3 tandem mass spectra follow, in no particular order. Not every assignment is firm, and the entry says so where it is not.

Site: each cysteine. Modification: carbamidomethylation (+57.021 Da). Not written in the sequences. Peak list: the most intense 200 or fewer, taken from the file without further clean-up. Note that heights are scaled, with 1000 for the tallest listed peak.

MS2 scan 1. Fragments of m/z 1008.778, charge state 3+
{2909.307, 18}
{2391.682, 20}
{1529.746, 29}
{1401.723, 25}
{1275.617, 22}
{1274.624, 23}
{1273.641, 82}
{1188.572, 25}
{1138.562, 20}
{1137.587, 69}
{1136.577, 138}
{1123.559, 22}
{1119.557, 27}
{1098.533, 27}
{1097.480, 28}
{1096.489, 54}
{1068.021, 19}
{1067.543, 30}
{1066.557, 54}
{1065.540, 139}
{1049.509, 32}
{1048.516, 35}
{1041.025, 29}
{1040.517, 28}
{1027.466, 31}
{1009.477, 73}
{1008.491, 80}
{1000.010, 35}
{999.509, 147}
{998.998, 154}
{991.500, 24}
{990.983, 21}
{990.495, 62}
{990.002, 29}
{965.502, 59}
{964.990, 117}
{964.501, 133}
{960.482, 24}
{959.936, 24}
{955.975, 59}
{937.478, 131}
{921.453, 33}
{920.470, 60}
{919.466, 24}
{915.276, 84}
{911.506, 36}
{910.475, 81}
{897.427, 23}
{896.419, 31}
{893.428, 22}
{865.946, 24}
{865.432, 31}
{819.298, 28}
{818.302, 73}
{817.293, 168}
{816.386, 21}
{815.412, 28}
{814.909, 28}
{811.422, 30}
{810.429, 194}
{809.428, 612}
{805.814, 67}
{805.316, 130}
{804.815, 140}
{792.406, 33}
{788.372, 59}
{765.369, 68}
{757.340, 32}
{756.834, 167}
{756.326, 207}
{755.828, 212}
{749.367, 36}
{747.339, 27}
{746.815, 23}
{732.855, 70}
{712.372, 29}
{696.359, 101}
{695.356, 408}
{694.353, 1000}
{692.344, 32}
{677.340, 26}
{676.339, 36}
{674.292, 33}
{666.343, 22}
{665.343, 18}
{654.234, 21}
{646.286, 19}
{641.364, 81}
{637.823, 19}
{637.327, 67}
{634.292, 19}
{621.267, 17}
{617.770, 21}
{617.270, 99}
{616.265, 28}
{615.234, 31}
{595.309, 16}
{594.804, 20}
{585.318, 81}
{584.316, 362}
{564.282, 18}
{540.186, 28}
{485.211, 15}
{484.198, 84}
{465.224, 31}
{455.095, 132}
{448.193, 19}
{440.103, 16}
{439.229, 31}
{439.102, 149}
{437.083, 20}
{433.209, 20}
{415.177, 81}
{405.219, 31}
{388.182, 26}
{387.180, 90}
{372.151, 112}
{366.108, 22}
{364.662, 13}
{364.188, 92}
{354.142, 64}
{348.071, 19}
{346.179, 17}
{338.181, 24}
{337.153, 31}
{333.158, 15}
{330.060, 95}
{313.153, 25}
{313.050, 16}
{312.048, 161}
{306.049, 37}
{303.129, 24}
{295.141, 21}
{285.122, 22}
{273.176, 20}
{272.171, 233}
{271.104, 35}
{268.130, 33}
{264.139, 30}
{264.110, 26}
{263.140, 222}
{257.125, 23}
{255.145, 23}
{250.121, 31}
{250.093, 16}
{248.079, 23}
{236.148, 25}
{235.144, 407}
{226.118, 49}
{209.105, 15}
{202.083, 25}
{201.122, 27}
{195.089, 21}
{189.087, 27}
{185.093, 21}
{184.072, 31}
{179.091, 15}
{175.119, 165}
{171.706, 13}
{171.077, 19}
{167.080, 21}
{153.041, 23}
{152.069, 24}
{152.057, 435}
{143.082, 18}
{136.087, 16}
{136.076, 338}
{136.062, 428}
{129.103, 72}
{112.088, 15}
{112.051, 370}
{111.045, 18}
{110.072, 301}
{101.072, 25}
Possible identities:
1. YVTSNS(ph)PTS(ph)PTTVQQHAQQPQPSQPR, 70%
2. YVTS(ph)NSPTS(ph)PTTVQQHAQQPQPSQPR, 20%
The site of the modification is ambiguous.
Ion assignments for the leading candidate:
- y6-H2O, 694.35
- y7, 809.43
- y6-H2O isotope, 695.36
- a2, 235.14
- y5, 584.32
- immonium Y, 136.08
- immonium H, 110.07
- y2, 272.17
- b2, 263.14
- y7 isotope, 810.43
- y1, 175.12
- y18-H3PO4++, 999.00
- y9, 1065.54
- y10, 1136.58
- y17++, 964.50
- y8, 937.48
- y6-H2O 2nd isotope, 696.36
- b3, 364.19
- y11, 1273.64
- y5 isotope, 585.32
- y10 isotope, 1137.59
- y13++, 765.37
- y11++, 637.33
- y8-NH3, 920.47
- y17-NH3++, 955.98
- int. QP, 226.12
- y9-NH3, 1048.52
- y7-NH3, 792.41
- y12-H2O++, 692.34
- int. SN-H2O, 184.07
- y15++, 865.43
- int. QQHA, 465.22
- y7++, 405.22
- y13, 1529.75
- y6, 712.37
- y14++, 814.91
- y14++ isotope, 815.41
- y19++, 1098.53
- int. VT, 201.12
- int. TS, 189.09
- y10-NH3, 1119.56
- a2 isotope, 236.15
- immonium Q, 101.07
- int. SN, 202.08
- y12, 1401.72
- int. QPS, 313.15
- int. TSN, 303.13
- y8-H2O, 919.47
- int. QQ, 257.13
- y2-NH3, 255.15
- int. TSN-H2O, 285.12
- int. S(ph)PT, 366.11
- int. PS-H2O, 167.08
- int. PS, 185.09
- int. QPS-H2O, 295.14
- b4-H2O, 433.21
- y2 isotope, 273.18
- y11++ isotope, 637.82
- b6-H3PO4, 634.29
- int. TS-H2O, 171.08
- b3-H2O, 346.18
- int. HA, 209.11
- immonium R-NH3, 112.09

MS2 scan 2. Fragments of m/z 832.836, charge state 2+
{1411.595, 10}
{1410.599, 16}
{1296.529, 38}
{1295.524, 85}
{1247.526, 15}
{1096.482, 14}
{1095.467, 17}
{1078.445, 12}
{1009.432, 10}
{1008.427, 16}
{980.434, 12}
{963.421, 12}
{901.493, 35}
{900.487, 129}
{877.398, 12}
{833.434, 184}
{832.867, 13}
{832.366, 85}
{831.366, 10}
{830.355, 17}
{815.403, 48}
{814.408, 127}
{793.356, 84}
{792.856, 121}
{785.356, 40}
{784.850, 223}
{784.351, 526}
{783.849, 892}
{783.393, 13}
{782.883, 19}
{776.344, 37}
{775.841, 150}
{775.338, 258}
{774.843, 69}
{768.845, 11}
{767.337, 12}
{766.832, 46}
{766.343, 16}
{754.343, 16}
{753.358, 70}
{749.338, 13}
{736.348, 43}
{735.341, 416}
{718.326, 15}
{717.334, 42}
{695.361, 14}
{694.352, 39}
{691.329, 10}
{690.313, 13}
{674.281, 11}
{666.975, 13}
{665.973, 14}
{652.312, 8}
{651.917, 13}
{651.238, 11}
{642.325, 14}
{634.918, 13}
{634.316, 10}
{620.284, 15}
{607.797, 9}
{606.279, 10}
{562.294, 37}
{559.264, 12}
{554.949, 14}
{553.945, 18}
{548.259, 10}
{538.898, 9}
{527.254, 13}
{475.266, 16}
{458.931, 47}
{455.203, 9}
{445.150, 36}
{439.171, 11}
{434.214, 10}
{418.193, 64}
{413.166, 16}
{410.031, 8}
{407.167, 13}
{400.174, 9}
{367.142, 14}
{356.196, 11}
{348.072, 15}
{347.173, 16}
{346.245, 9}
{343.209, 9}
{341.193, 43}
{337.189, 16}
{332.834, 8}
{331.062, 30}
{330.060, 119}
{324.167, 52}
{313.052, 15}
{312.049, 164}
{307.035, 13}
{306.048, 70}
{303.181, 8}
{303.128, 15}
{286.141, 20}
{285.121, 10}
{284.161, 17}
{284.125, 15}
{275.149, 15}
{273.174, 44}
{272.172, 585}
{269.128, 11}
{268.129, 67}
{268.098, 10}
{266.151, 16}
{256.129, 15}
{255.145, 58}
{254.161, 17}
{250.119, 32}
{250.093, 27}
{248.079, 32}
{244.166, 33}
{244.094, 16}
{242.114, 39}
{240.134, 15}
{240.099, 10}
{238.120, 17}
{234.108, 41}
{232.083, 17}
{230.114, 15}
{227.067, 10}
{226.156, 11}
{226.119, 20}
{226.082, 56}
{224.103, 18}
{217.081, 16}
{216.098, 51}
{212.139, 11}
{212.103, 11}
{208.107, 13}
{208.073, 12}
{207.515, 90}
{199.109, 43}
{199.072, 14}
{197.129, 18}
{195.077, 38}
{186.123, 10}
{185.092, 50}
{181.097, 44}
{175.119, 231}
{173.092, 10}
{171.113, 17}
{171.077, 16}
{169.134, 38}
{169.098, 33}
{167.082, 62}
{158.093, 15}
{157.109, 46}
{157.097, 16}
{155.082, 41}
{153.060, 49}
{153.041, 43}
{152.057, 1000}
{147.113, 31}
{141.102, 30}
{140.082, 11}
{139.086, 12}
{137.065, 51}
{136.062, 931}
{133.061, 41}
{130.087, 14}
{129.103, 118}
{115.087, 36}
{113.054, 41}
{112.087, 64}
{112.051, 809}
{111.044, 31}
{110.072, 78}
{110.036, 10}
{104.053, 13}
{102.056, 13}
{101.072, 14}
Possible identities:
1. RYNNGSGQMSMS(ph)PR, 99%
Ion assignments:
- p-H3PO4++, 783.85
- y2, 272.17
- p-H3PO4++ isotope, 784.35
- y1, 175.12
- p-H3PO4++ 2nd isotope, 784.85
- b12-H3PO4, 1295.52
- immonium R-NH3, 112.09
- y2-NH3, 255.15
- y1-H2O, 157.11
- y2 isotope, 273.17
- y3-H3PO4, 341.19
- p-H3PO4++ 3rd isotope, 785.36
- b12-H3PO4 isotope, 1296.53
- y2-H2O, 254.16
- b10, 1095.47
- b9, 1008.43
- y13-H3PO4, 1410.60
- y12-H3PO4, 1247.53
- y1-NH3, 158.09
- immonium Q, 101.07
- b7, 749.34
- y6-H3PO4, 690.31
- immonium M, 104.05
- a9, 980.43
- y5-H3PO4, 559.26
- b10-NH3, 1078.45
- b8, 877.40
- y3, 439.17
- b4, 548.26
- y13-H3PO4 isotope, 1411.60
- b3, 434.21
- b9 isotope, 1009.43

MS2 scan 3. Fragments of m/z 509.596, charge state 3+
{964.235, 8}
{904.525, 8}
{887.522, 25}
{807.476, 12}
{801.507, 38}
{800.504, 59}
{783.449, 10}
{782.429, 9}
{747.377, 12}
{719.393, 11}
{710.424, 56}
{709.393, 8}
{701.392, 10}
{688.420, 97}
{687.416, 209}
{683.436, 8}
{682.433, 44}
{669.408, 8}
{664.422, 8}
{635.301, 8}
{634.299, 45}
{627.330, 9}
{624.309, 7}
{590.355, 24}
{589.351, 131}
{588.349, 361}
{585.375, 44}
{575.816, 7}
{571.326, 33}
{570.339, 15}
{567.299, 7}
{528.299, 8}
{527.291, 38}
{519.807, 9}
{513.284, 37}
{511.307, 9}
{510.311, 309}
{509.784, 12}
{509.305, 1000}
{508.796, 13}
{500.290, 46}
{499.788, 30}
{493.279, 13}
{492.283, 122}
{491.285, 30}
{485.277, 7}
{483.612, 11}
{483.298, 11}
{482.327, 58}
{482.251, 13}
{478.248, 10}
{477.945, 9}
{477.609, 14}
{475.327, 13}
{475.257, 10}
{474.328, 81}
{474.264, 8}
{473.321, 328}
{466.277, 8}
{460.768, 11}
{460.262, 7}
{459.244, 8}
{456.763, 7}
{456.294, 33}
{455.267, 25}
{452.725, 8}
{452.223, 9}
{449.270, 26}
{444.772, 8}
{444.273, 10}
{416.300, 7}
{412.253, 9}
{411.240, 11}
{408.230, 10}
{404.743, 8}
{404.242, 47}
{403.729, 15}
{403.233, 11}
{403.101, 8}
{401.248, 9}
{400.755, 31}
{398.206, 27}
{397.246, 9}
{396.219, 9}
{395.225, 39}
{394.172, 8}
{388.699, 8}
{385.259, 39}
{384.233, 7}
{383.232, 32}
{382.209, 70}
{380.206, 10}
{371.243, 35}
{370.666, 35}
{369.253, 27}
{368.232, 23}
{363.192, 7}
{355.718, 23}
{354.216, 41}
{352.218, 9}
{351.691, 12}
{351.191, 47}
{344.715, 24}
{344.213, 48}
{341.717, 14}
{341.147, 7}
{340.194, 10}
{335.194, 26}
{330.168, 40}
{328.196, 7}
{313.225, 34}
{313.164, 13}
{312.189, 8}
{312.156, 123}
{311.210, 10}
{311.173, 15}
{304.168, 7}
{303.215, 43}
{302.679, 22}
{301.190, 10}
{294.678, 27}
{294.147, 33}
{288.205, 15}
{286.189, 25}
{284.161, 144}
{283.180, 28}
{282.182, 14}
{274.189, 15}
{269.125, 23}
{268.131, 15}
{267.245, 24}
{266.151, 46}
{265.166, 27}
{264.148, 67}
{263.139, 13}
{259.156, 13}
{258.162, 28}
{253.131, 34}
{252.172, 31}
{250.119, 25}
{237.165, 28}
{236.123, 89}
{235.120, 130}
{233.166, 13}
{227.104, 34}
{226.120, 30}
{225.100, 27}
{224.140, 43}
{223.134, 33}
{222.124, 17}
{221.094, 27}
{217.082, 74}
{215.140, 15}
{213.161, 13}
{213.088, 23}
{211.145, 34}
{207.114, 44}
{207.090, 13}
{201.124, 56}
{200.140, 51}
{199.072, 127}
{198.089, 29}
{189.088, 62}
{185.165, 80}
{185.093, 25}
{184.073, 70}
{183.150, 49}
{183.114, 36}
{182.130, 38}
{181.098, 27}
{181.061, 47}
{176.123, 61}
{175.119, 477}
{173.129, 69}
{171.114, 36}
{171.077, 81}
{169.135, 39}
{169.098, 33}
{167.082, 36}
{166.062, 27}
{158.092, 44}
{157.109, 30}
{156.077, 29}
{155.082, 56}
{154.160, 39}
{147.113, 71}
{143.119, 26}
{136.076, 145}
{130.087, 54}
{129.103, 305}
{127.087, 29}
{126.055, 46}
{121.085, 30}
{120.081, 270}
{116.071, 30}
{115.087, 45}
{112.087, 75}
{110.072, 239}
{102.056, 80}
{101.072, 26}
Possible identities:
1. RFSSSS(ph)LPSLPLR, 35%
2. RFSSS(ph)SLPSLPLR, 30%
3. RFS(ph)SSSLPSLPLR, 10%
4. RFSS(ph)SSLPSLPLR, 10%
The site of the modification is ambiguous.
Ion assignments for the leading candidate:
- y1, 175.12
- immonium F, 120.08
- immonium R-NH3, 112.09
- y1 isotope, 176.12
- b6-H3PO4, 634.30
- y1-NH3, 158.09
- y6, 682.43
- y5, 585.38
- y3, 385.26
- y1-H2O, 157.11
- immonium F isotope, 121.09
- y3-NH3, 368.23
- y2, 288.21
- y6++, 341.72
- b7-H3PO4, 747.38
- b4, 478.25
- y10-H3PO4++, 519.81
- y6-H2O, 664.42
- y6 isotope, 683.44
- b6-H3PO4 isotope, 635.30

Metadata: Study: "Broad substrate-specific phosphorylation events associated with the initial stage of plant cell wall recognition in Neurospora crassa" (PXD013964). Sample from Neurospora crassa. The digestion used trypsin. The instrument was Q Exactive.